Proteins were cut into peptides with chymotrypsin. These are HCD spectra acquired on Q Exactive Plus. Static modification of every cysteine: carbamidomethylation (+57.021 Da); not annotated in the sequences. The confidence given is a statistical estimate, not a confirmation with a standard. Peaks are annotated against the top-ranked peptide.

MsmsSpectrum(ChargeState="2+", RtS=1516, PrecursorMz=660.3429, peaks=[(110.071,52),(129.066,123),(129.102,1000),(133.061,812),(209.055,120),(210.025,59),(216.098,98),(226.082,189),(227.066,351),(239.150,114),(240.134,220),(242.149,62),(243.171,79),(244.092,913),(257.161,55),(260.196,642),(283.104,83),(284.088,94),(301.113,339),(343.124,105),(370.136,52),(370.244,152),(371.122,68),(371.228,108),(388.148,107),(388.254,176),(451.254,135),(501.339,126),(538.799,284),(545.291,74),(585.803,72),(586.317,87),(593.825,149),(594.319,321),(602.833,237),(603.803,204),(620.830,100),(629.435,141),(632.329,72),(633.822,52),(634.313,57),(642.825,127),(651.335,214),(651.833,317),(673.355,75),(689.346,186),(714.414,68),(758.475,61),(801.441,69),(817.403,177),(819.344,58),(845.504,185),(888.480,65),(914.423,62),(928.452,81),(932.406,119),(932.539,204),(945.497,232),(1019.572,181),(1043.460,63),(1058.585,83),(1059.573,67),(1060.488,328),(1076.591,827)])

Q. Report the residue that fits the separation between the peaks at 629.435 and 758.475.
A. A difference of 129.040 is observed; it matches glutamate (E), residue mass 129.043.

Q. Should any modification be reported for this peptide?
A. None.

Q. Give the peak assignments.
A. 260.196: y2 +KL; 388.254: y3 +Q; 501.339: y4 +I; 629.435: y5 +K; 758.475: y6 +E; 845.504: y7 +S; 932.539: y8 +S; 1019.572: y9 +S; 1076.591: y10 +G; 538.799: y10^2; 602.833: y11^2 +Q; 244.092: b2 +DQ; 301.113: b3 +G; 388.148: b4 +S; 819.344: b8; 1060.488: b10 +IQ; 243.171: y2-NH3; 370.244: y3-H2O; 371.228: y3-NH3; 1058.585: y10-H2O; 1059.573: y10-NH3; 593.825: y11-H2O^2; 594.319: y11-NH3^2; 226.082: b2-H2O; 227.066: b2-NH3; 283.104: b3-H2O; 284.088: b3-NH3; 370.136: b4-H2O; 371.122: b4-NH3; 914.423: b9-H2O; 1043.460: b10-NH3; 216.098: a2; 651.335: precursor-H2O^2; 651.833: precursor-NH3^2; 242.149: IQ internal; 257.161: QK internal

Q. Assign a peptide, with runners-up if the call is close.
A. DQGSSSEKIQKL (near certain, 99%)

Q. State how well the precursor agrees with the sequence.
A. Error -1.2 ppm vs. calculated m/z 660.3437.

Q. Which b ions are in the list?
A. b2, b3, b4, b8 and b10.

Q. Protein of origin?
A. Chymotrypsinogen A (P00766, Bos taurus), residues 72 to 83.